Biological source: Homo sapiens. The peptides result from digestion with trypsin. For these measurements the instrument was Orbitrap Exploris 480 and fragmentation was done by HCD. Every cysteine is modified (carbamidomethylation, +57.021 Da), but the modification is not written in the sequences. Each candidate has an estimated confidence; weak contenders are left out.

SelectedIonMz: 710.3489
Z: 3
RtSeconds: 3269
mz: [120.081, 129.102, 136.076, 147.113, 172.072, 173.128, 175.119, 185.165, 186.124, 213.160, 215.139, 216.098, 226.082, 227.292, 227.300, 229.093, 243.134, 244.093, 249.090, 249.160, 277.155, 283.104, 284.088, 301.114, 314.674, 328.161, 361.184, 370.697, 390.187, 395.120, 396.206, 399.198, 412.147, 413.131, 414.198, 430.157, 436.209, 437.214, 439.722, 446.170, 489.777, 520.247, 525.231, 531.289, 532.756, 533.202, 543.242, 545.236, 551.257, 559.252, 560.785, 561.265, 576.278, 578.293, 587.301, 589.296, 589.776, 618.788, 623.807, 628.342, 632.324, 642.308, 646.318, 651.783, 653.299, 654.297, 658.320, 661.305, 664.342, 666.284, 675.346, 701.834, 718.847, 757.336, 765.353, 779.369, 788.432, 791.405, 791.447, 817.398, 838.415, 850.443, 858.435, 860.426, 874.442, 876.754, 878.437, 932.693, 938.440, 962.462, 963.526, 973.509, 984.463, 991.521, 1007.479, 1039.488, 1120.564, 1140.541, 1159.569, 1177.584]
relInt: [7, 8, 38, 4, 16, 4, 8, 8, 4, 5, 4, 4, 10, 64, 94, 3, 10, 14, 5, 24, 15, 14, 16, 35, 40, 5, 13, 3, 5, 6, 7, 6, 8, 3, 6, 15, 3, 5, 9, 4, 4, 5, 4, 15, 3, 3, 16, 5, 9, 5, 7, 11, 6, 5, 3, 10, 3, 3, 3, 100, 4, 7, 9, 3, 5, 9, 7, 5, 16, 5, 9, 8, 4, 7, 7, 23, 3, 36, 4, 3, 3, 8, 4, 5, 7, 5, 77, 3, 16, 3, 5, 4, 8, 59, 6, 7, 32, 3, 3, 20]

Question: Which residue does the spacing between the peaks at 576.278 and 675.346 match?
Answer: Peak-to-peak difference 99.068; matches valine (V), residue mass 99.068.

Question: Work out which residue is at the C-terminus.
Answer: R, arginine.

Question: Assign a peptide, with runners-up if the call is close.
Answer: LYANNVLSGGTTM[+15.9949]YPGIADR, probability 99%

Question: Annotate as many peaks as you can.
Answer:
m/z 175.119: y(1)
m/z 361.184: y(3)
m/z 531.289: y(5)
m/z 628.342: y(6)
m/z 314.674: y(6)(2+)
m/z 791.405: y(7)
m/z 396.206: y(7)(2+)
m/z 938.440: y(8)
m/z 1039.488: y(9)
m/z 520.247: y(9)(2+)
m/z 1140.541: y(10)
m/z 277.155: b(2)
m/z 576.278: b(5)
m/z 675.346: b(6)
m/z 788.432: b(7)
m/z 874.442: y(8)-CH4SO
m/z 618.788: y(12)-H2O(2+)
m/z 718.847: y(14)-H2O(2+)
m/z 559.252: b(5)-NH3
m/z 658.320: b(6)-NH3
m/z 858.435: b(8)-NH3
m/z 249.160: a(2)
m/z 216.098: int. GGT
m/z 328.161: int. NNV
m/z 399.198: int. ANNV
m/z 136.076: Imm-Y